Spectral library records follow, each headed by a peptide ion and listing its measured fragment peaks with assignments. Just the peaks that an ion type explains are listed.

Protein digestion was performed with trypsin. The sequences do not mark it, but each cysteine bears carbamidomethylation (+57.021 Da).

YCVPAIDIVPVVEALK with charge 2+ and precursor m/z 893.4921
423.164|100 "b3"
682.410|98 "y13^2"
324.097|75 "b2"
1785.971|70 "precursor"
1462.883|57 "y14"
755.464|42 "y7"
704.336|27 "b6"
854.529|20 "y8"
591.252|17 "b5"
510.287|17 "internal PAIDI"
397.204|16 "internal PAID"
609.356|14 "internal PAIDIV"
1082.648|11 "y10"
559.339|9 "y5"
932.452|8 "b8"
1031.507|6 "b9"
395.171|5 "a3"
819.366|4 "b7"
1363.831|4 "y13"
520.212|4 "b4"
967.617|3 "y9"
676.343|3 "a6"
Confidence: 99%

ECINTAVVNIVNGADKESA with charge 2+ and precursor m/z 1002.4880
2003.959|100 "precursor"
993.955|7 "precursor-17^2"
791.352|6 "y8"
890.417|6 "y9"
672.259|5 "b6-17"
677.315|5 "y7"
788.358|5 "b7"
403.161|4 "b3"
770.348|4 "b7-18"
957.958|4 "b18^2"
948.957|4 "b18-18^2"
517.199|3 "b4"
661.289|3 "a6"
689.287|3 "b6"
618.250|3 "b5"
870.408|2 "b8-17"
Confidence: 99%